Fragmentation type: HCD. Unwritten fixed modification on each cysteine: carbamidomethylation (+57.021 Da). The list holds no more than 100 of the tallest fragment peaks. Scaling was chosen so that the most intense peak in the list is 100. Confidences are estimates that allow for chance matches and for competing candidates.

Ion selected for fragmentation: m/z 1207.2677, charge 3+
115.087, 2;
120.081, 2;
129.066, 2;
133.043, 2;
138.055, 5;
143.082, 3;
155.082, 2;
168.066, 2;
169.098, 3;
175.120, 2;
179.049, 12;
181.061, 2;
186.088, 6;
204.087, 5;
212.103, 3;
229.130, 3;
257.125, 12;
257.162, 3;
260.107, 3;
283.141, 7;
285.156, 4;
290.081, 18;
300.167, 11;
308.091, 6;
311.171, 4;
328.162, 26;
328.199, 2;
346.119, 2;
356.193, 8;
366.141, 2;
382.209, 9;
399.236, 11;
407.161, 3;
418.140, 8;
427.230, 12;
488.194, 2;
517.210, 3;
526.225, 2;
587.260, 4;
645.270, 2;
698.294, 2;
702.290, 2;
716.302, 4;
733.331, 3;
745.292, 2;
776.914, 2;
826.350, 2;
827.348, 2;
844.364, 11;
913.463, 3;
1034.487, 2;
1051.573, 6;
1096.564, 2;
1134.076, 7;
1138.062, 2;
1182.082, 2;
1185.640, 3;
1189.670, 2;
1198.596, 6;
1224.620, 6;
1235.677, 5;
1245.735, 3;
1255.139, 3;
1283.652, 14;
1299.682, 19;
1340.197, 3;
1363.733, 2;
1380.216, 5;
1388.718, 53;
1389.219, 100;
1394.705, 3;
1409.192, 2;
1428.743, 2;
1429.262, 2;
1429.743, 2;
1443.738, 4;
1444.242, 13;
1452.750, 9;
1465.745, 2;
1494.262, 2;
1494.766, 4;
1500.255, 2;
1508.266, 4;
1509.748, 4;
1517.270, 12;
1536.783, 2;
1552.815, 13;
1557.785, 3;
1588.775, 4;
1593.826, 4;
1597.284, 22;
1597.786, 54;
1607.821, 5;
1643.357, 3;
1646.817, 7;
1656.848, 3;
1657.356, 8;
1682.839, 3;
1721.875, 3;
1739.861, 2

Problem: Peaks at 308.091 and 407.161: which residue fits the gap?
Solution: Between the peaks lies a gap of 99.070, matching valine (V), for which the residue mass is 99.068.

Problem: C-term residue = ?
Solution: C, that is, cysteine.

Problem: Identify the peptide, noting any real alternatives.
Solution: AAGGAVCEQPLGLECRAQAQPGVPLRELGQVVEC, 99%

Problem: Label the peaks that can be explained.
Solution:
ion	m/z
a2	115.09
int. AG	129.07
immonium C(cam)	133.04
b2	143.08
int. PG	155.08
y1	179.05
int. GQ	186.09
a4	229.13
b4	257.13
int. VC	260.11
int. QPG	283.14
int. GQV	285.16
y2-H2O	290.08
a5	300.17
y2	308.09
b5	328.16
int. QPGV	382.21
a6	399.24
y3	407.16
int. CEQ	418.14
b6	427.23
int. VCEQ	517.21
b7	587.26
b8-H2O	698.29
b8	716.30
y14 2+	776.91
b9-H2O	826.35
b9-H2O isotope	827.35
b9	844.36
b20 2+	1034.49
y20 2+	1134.08
y21 2+	1198.60
y22 2+	1255.14
y23 2+	1283.65
y11	1299.68
y24 2+	1340.20
y25-NH3 2+	1380.22
y25 2+	1388.72
y25 2+ isotope	1389.22
y26-H2O 2+	1443.74
y26-NH3 2+	1444.24
y26 2+	1452.75
y27-H2O 2+	1508.27
y27 2+	1517.27
y14	1552.82
b30 2+	1557.79
y28-NH3 2+	1588.78
y28 2+	1597.28
y28 2+ isotope	1597.79
y29 2+	1646.82
b32 2+	1656.85
b32 2+ isotope	1657.36